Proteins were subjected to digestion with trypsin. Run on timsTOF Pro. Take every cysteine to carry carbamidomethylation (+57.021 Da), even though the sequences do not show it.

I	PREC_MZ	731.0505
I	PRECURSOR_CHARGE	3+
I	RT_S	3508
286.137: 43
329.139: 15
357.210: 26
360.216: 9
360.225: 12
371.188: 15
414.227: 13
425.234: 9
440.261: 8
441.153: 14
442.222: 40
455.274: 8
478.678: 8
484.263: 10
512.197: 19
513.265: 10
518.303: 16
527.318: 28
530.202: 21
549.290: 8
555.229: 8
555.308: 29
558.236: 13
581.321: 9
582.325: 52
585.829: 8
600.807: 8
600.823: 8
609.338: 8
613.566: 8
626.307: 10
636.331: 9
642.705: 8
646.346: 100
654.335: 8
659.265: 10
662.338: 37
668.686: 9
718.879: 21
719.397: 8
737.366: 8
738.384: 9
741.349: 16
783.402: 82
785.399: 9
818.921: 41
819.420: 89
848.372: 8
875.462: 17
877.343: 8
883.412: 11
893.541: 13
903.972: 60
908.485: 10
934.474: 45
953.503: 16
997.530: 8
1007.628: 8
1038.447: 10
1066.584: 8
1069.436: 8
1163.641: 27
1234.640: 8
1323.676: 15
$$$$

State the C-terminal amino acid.
R, arginine.

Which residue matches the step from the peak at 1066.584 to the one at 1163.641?
The separation is 97.057, consistent with proline (P) at residue mass 97.053.

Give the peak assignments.
y6 = 646.346; y7 = 783.402; y17++ = 903.972; y11++ = 582.325; b3 = 286.137; y15++ = 818.921; b5 = 442.222; y12++ = 662.338; b6 = 555.308; y11 = 1163.641; y13++ = 718.879; y16++ = 875.462; y18++ = 953.503; internal PGLLH = 518.303; y12 = 1323.676; internal GIAE = 371.188; y5 = 549.290; y10 = 1066.584

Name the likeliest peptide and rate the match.
LGDVGIAELCPGLLHPSSSLR
Reliability: high
Close rivals: none in contention

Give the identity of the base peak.
m/z: 646.346 | Ion: y6 | Description: the last 6 residues (PSSSLR), charge 1+